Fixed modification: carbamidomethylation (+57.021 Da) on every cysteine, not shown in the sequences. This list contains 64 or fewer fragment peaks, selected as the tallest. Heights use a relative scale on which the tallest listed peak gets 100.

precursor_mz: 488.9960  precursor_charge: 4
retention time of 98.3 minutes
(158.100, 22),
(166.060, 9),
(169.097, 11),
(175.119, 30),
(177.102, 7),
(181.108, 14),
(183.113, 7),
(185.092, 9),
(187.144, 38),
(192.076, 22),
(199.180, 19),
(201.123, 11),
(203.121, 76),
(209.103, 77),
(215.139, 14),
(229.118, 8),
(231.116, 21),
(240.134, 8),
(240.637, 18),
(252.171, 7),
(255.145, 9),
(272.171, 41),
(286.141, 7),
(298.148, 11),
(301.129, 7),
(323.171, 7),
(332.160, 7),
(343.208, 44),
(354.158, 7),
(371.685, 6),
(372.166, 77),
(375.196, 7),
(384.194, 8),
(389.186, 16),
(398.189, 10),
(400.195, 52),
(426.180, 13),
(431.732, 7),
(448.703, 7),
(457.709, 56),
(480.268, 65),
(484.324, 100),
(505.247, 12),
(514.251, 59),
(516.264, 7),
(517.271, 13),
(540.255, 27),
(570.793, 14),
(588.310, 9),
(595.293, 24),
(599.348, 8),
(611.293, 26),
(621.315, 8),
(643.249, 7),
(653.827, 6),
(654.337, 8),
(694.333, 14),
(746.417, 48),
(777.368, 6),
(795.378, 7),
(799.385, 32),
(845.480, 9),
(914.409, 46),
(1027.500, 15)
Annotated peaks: 175.12 y1 +R | 272.17 y2 +P | 343.21 y3 +A | 480.27 y4 +H | 240.64 y4++ | 595.29 y5 +D | 298.15 y5++ | 371.69 y6++ +F | 799.39 y7 +G | 400.20 y7++ | 914.41 y8 +D | 457.71 y8++ | 1027.50 y9 +L | 514.25 y9++ | 570.79 y10++ +L | 621.32 y11++ +T | 209.10 b2 +AH | 372.17 b3 +Y | 540.26 b5 +PA | 611.29 b6 +A | 255.15 y2-NH3 | 448.70 y8-H2O++ | 505.25 y9-H2O++ | 354.16 b3-H2O | 694.33 b7-H2O | 795.38 b8-H2O | 398.19 b8-H2O++ | 181.11 a2 | 169.10 internal-PA | 187.14 internal-TL-CO | 201.12 internal-LD-CO | 215.14 internal-TL | 229.12 internal-LD | 240.13 internal-PAA | 286.14 internal-LDG | 301.13 internal-HY | 332.16 internal-YPA
Matches:
1) AHYPAATTLLDGFDHAPR, probability 0.99
PTMs: none; Elemental formula: C88H129N25O26; Calculated mass: 1951.9541 Da; Bonds covered: 15 of 17; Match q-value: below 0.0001; Organism: Ruegeria pomeroyi; Neutral mass: 1951.955 Da; Order not shown by the fragments: A1-H2, P4-A5

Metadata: Species listed for the study: Alteromonas macleodii and Ruegeria pomeroyi DSS-3. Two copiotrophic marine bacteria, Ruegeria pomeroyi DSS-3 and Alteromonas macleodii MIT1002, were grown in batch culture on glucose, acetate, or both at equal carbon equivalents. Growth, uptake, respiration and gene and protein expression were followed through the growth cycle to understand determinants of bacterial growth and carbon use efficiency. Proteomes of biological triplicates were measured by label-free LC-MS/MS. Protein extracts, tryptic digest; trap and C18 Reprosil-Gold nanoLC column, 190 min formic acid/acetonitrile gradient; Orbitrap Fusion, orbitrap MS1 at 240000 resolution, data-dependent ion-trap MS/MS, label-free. Sample details: strain: DSS-3; material: cells; medium: acetate. The enzyme used for digestion was trypsin. MS used: Orbitrap Fusion.